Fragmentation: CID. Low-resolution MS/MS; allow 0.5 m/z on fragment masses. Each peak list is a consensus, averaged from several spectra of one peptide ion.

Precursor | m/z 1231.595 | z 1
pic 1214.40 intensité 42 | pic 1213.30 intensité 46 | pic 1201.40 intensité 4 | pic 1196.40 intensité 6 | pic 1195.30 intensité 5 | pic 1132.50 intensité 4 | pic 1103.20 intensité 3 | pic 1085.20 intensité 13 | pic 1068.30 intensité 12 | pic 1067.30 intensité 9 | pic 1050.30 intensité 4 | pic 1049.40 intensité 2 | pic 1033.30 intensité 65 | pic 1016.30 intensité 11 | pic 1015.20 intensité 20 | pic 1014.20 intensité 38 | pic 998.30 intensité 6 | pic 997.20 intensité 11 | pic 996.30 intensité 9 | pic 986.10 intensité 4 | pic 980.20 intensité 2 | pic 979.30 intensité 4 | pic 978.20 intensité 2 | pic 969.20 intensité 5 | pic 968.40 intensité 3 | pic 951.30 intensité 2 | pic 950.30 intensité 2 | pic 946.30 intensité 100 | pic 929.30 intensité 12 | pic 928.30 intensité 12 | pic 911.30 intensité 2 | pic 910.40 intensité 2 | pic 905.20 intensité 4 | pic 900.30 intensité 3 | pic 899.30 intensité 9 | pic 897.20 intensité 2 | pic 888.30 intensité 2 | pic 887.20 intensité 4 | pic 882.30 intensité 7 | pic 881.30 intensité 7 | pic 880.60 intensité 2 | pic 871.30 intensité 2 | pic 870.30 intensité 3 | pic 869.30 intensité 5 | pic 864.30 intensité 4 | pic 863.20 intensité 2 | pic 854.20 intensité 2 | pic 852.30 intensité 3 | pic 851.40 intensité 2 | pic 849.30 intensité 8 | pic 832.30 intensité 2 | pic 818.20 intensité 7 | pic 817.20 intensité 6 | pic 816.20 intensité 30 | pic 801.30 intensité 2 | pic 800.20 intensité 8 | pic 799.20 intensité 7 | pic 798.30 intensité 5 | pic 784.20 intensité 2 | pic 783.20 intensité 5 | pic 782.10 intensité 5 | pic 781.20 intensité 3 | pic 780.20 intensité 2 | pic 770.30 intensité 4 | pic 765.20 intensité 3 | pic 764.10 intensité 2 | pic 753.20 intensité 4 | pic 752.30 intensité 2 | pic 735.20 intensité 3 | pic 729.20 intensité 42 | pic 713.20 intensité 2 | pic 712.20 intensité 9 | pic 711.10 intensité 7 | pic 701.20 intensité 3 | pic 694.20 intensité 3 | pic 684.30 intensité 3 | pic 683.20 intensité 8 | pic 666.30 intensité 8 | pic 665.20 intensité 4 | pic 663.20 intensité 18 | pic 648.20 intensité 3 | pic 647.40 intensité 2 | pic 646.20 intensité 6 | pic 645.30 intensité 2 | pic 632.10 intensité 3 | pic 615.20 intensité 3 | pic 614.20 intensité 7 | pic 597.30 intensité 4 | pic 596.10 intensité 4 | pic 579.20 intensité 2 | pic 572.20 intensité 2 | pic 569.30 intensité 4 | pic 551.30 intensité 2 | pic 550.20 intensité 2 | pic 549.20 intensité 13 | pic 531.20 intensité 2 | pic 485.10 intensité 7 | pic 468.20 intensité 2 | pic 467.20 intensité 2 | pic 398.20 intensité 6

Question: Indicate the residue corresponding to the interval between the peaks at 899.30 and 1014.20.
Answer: The spacing of 114.90 matches aspartate (D), whose residue mass is 115.03.

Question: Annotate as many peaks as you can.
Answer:
549.20	y5
663.20	y6 +N
946.30	y8 +PW
1033.30	y9 +S
899.30	b8
1014.20	b9 +D
928.30	y8-H2O
996.30	b9-H2O
1067.30	b10-H2O
550.20	y5 isotope
900.30	b8 isotope
1015.20	b9 isotope

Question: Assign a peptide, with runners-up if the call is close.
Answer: VVSPWNSEDAK
Confidence: very strong, 99%

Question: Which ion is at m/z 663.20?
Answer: That's y6 at m/z 663.20, in other words the last 6 residues (NSEDAK), charge 1+.

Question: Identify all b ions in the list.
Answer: b8 and b9.